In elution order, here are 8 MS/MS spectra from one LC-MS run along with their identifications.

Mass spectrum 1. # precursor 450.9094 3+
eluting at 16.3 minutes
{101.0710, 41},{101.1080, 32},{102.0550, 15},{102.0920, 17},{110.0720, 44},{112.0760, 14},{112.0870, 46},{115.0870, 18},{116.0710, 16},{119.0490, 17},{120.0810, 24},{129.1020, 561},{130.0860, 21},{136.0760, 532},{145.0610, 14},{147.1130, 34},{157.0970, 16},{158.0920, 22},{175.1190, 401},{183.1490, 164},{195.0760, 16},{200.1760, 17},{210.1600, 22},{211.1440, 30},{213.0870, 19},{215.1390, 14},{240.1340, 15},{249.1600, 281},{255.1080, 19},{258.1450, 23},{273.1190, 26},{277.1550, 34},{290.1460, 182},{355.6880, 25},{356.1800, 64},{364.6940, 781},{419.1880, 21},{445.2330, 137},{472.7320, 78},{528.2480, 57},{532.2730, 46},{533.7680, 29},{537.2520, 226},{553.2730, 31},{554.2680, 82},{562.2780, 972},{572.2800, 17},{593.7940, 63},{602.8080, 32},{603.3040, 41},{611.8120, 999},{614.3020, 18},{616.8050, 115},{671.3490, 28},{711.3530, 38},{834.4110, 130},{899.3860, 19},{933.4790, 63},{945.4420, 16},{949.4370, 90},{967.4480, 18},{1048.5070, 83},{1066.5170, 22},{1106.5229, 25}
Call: KVGSQYRLEDR
Estimated probability: 99%
Share of listed intensity explained: 63%
Fragment annotation: 175.1190 is y1, 290.1460 is y2, 419.1880 is y3, 532.2730 is y4, 533.7680 is y8++, 356.1800 is y8+++, 562.2780 is y9++, 611.8120 is y10++, 158.0920 is y1-NH3, 273.1190 is y2-NH3, 671.3490 is y5-NH3, 834.4110 is y6-NH3, 1106.5229 is y9-NH3, 553.2730 is y9-H2O++, 602.8080 is y10-H2O++, 603.3040 is y10-NH3++, 210.1600 is b2-H2O, 211.1440 is b2-NH3, 101.1080 is a1, 200.1760 is a2, 445.2330 is precursor-NH3+++, 129.1020 is internal VG-CO, 145.0610 is internal GS, 157.0970 is internal VG, 101.0710 is imm(Q), 102.0550 is imm(E), 112.0870 is imm(R-NH3), 136.0760 is imm(Y)

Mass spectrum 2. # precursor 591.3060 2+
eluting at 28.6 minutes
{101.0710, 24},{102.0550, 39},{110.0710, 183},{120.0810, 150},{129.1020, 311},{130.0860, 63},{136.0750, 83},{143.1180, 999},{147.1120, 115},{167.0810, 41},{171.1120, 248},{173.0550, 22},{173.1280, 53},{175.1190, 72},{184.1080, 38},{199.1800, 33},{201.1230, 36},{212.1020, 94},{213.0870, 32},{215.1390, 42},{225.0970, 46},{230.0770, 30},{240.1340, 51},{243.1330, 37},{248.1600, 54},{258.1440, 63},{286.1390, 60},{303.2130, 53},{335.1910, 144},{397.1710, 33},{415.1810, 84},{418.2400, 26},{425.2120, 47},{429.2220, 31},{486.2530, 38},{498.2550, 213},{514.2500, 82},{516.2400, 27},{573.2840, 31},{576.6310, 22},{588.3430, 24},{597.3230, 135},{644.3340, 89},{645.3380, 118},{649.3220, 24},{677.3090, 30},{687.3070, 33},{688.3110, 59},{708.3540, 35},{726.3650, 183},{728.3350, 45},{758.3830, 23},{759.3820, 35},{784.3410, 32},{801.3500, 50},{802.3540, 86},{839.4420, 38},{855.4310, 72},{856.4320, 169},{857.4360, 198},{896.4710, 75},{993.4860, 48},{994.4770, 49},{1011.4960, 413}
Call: AVDGIEVYSTK
Estimated probability: 99%
Share of listed intensity explained: 60%
Fragment annotation: 147.1120 is y1, 248.1600 is y2, 335.1910 is y3, 498.2550 is y4, 597.3230 is y5, 726.3650 is y6, 839.4420 is y7, 896.4710 is y8, 1011.4960 is y9, 171.1120 is b2, 286.1390 is b3, 129.1020 is y1-H2O, 130.0860 is y1-NH3, 708.3540 is y6-H2O, 993.4860 is y9-H2O, 994.4770 is y9-NH3, 143.1180 is a2, 258.1440 is a3, 173.0550 is internal DG, 215.1390 is internal IE-CO, 243.1330 is internal IE, 415.1810 is internal DGIE, 102.0550 is imm(E), 136.0750 is imm(Y)
Another precursor seems to contribute: HSTVFDNLPNPEDRK (3+, m/z 590.29): 225.0970 is b2, 303.2130 is y2, 418.2400 is y3, 425.2120 is b4, 644.3340 is y5, 687.3070 is b6, 801.3500 is b7, 855.4310 is y7

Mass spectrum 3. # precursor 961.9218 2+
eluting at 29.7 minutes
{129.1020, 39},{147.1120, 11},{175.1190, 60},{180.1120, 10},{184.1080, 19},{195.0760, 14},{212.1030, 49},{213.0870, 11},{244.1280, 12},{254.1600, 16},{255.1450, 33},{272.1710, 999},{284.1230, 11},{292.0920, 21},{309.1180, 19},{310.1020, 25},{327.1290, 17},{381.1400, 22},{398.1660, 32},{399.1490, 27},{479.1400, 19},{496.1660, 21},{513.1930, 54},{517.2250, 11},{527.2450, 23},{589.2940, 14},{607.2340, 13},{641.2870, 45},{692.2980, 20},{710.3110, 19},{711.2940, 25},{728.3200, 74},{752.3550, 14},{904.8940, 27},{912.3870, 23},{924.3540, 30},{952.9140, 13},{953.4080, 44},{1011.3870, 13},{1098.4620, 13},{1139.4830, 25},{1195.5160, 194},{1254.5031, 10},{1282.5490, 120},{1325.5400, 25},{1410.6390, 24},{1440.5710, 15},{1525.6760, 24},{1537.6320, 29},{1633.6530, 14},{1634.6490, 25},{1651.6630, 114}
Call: NPDADKSPWC(cam)YTTDPR
Estimated probability: 99%
Share of listed intensity explained: 89%
Fragment annotation: 175.1190 is y1, 272.1710 is y2, 589.2940 is y5, 752.3550 is y6, 912.3870 is y7, 1098.4620 is y8, 1195.5160 is y9, 1282.5490 is y10, 1410.6390 is y11, 1525.6760 is y12, 904.8940 is y15++, 212.1030 is b2, 327.1290 is b3, 398.1660 is b4, 513.1930 is b5, 641.2870 is b6, 728.3200 is b7, 1651.6630 is b14, 254.1600 is y2-H2O, 255.1450 is y2-NH3, 195.0760 is b2-NH3, 309.1180 is b3-H2O, 310.1020 is b3-NH3, 381.1400 is b4-NH3, 496.1660 is b5-NH3, 710.3110 is b7-H2O, 711.2940 is b7-NH3, 1633.6530 is b14-H2O, 1634.6490 is b14-NH3, 184.1080 is a2, 952.9140 is precursor-H2O++, 953.4080 is precursor-NH3++, 213.0870 is internal PD, 244.1280 is internal DK, 284.1230 is internal PDA, 399.1490 is internal PDAD, 527.2450 is internal PDADK, 607.2340 is internal PWC(cam)Y

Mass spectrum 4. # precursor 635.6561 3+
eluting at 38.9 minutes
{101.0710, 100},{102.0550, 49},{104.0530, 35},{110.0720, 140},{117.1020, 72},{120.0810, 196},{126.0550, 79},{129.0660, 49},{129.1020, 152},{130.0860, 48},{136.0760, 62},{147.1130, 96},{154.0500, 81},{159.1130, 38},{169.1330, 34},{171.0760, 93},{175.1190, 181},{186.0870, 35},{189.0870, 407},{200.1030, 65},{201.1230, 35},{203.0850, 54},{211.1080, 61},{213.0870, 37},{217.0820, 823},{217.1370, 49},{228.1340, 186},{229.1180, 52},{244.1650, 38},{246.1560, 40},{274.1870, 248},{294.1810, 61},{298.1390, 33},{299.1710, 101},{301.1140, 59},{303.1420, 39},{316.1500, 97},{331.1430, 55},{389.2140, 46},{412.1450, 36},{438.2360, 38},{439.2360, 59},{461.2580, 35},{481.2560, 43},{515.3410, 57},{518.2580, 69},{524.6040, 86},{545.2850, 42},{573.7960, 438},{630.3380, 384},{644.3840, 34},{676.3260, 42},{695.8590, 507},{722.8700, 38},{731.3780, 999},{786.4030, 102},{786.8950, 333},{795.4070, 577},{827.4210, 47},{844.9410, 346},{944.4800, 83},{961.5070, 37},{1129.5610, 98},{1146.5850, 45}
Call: SEVQAMLGQSTEELRAR
Estimated probability: 99%
Share of listed intensity explained: 76%
Fragment annotation: 175.1190 is y1, 246.1560 is y2, 515.3410 is y4, 644.3840 is y5, 961.5070 is y8, 481.2560 is y8++, 545.2850 is y9++, 1146.5850 is y10, 573.7960 is y10++, 630.3380 is y11++, 695.8590 is y12++, 731.3780 is y13++, 795.4070 is y14++, 844.9410 is y15++, 217.0820 is b2, 316.1500 is b3, 944.4800 is y8-NH3, 1129.5610 is y10-NH3, 722.8700 is y13-NH3++, 786.4030 is y14-H2O++, 786.8950 is y14-NH3++, 298.1390 is b3-H2O, 189.0870 is a2, 186.0870 is internal GQ, 200.1030 is internal QA, 201.1230 is internal EV-CO, 203.0850 is internal AM, 211.1080 is internal EV-H2O, 228.1340 is internal VQ, 229.1180 is internal EV, 299.1710 is internal VQA, 331.1430 is internal QAM, 101.0710 is imm(Q), 102.0550 is imm(E), 104.0530 is imm(M)

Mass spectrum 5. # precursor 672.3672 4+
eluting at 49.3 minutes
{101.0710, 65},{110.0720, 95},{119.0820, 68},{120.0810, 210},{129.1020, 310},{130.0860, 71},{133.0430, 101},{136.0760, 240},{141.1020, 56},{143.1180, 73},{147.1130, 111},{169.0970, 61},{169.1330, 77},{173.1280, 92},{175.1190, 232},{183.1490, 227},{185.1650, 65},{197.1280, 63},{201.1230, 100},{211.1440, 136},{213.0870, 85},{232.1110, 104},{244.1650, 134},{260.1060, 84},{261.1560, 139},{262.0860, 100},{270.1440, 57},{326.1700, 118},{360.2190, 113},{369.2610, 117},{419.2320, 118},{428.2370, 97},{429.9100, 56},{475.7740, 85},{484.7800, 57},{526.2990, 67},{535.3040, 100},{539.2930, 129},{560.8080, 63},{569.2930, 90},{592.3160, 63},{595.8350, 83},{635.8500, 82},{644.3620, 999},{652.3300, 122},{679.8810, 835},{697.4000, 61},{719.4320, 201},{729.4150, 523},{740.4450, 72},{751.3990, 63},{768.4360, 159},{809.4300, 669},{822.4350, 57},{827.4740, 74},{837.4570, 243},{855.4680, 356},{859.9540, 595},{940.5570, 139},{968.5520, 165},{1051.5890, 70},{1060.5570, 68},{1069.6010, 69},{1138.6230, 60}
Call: VLRPGSSASLTC(cam)VAPLSGVDFQLRR
Estimated probability: 99%
Share of listed intensity explained: 80%
Fragment annotation: 175.1190 is y1, 719.4320 is y5, 360.2190 is y5++, 539.2930 is y9++, 595.8350 is y10++, 644.3620 is y11++, 429.9100 is y11+++, 679.8810 is y12++, 729.4150 is y13++, 809.4300 is y14++, 859.9540 is y15++, 369.2610 is b3, 697.4000 is b7, 768.4360 is b8, 855.4680 is b9, 428.2370 is b9++, 968.5520 is b10, 484.7800 is b10++, 1069.6010 is b11, 535.3040 is b11++, 1060.5570 is y9-NH3, 635.8500 is y11-NH3++, 837.4570 is b9-H2O, 419.2320 is b9-H2O++, 475.7740 is b10-H2O++, 1051.5890 is b11-H2O, 526.2990 is b11-H2O++, 185.1650 is a2, 740.4450 is a8, 827.4740 is a9, 940.5570 is a10, 141.1020 is internal AP-CO, 169.0970 is internal AP, 173.1280 is internal SL-CO, 183.1490 is internal PL-CO, 201.1230 is internal SL, 211.1440 is internal PL, 232.1110 is internal C(cam)V-CO, 260.1060 is internal C(cam)V, 262.0860 is internal TC(cam), 569.2930 is internal PLSGVD, 101.0710 is imm(Q), 120.0810 is imm(F), 133.0430 is imm(C(cam))

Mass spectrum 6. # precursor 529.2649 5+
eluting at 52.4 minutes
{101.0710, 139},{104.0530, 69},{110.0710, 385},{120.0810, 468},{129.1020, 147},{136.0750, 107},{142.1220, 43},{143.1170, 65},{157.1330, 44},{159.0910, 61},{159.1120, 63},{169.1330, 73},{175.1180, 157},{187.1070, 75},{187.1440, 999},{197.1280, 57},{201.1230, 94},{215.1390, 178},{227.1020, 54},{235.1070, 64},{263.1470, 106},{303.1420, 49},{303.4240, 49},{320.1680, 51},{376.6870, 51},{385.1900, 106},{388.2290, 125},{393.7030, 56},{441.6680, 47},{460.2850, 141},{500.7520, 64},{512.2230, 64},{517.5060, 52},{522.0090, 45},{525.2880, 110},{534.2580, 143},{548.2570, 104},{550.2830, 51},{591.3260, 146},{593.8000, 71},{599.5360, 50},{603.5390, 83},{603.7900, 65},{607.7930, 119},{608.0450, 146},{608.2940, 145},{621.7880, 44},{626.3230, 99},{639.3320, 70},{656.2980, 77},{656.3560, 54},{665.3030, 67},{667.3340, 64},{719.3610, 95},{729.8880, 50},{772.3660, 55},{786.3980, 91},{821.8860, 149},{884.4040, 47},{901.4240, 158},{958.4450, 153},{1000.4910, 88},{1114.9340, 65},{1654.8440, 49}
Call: TILDDLRTEDHFSVVDFNHNVR
Estimated probability: 99%
Share of listed intensity explained: 53%
Fragment annotation: 175.1180 is y1, 388.2290 is y3, 525.2880 is y4, 263.1470 is y4++, 639.3320 is y5, 320.1680 is y5++, 786.3980 is y6, 393.7030 is y6++, 901.4240 is y7, 1000.4910 is y8, 500.7520 is y8++, 550.2830 is y9++, 593.8000 is y10++, 667.3340 is y11++, 215.1390 is b2, 772.3660 is b13++, 385.1900 is y6-NH3++, 884.4040 is y7-NH3, 197.1280 is b2-H2O, 187.1440 is a2, 159.1120 is internal SV-CO, 187.1070 is internal SV, 235.1070 is internal FS, 110.0710 is imm(H), 120.0810 is imm(F)

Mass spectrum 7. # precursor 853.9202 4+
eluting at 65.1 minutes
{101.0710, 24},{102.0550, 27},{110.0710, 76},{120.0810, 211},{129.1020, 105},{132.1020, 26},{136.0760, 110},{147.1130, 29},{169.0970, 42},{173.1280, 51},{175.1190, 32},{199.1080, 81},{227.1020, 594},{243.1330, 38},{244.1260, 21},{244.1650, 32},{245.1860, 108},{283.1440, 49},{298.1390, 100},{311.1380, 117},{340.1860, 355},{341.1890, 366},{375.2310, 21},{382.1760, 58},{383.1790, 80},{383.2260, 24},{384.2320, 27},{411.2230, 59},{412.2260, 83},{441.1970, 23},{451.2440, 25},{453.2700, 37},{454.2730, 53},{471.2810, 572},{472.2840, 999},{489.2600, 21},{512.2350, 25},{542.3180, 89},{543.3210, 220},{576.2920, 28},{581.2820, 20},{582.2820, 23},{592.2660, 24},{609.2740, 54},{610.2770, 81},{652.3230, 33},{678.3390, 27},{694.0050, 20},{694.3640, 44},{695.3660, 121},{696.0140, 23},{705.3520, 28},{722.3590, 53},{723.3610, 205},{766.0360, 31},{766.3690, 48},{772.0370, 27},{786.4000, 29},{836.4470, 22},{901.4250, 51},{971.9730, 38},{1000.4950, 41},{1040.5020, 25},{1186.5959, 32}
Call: (pyro)-QTVEAMKTILDDLRTEDHFSVVDFNHNVR
Estimated probability: 90%
Share of listed intensity explained: 11%
Fragment annotation: 175.1190 is y1, 786.4000 is y6, 901.4250 is y7, 1000.4950 is y8, 1186.5959 is y10, 441.1970 is b4, 512.2350 is b5, 971.9730 is b17++, 1040.5020 is b18++, 694.0050 is b18+++, 772.0370 is b20+++, 101.0710 is imm(Q), 102.0550 is imm(E), 110.0710 is imm(H), 120.0810 is imm(F)

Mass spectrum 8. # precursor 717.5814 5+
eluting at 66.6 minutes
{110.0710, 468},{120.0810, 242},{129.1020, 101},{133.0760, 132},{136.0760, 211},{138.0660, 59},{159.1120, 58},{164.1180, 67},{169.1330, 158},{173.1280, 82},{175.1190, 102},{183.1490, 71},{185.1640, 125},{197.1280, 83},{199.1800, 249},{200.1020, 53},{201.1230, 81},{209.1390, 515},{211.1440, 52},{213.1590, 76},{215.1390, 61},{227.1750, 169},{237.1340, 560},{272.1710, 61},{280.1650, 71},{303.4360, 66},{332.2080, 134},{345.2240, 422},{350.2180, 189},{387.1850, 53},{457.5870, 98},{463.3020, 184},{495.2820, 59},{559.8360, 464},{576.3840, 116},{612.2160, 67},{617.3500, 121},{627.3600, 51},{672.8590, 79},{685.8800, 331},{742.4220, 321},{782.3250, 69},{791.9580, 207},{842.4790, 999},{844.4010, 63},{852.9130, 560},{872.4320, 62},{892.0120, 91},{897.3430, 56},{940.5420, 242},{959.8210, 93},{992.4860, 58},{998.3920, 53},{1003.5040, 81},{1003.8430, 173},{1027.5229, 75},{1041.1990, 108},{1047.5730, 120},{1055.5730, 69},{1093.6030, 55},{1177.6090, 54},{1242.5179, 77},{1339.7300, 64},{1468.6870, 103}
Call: HVIIIMTDGLHNMGGDPVTVIHDIRYLLDIGR
Estimated probability: 99%
Share of listed intensity explained: 81%
Fragment annotation: 175.1190 is y1, 345.2240 is y3, 559.8360 is y9++, 617.3500 is y10++, 685.8800 is y11++, 457.5870 is y11+++, 742.4220 is y12++, 495.2820 is y12+++, 791.9580 is y13++, 842.4790 is y14++, 892.0120 is y15++, 940.5420 is y16++, 627.3600 is y16+++, 1177.6090 is y21++, 959.8210 is y26+++, 1003.5040 is y27+++, 1041.1990 is y28+++, 237.1340 is b2, 350.2180 is b3, 463.3020 is b4, 576.3840 is b5, 1093.6030 is b10, 672.8590 is b12++, 852.9130 is b16++, 332.2080 is b3-H2O, 844.4010 is b16-NH3++, 992.4860 is b19-H2O++, 209.1390 is a2, 169.1330 is internal PV-CO, 173.1280 is internal VT-CO, 185.1640 is internal VI-CO, 197.1280 is internal PV, 199.1800 is internal II-CO, 201.1230 is internal VT, 213.1590 is internal VI, 227.1750 is internal II, 387.1850 is internal TDGL, 110.0710 is imm(H), 136.0760 is imm(Y), 1003.8430 is y27+++ iso1

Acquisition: The peptides come from proteins digested with trypsin. Instrument | Q Exactive HF-X.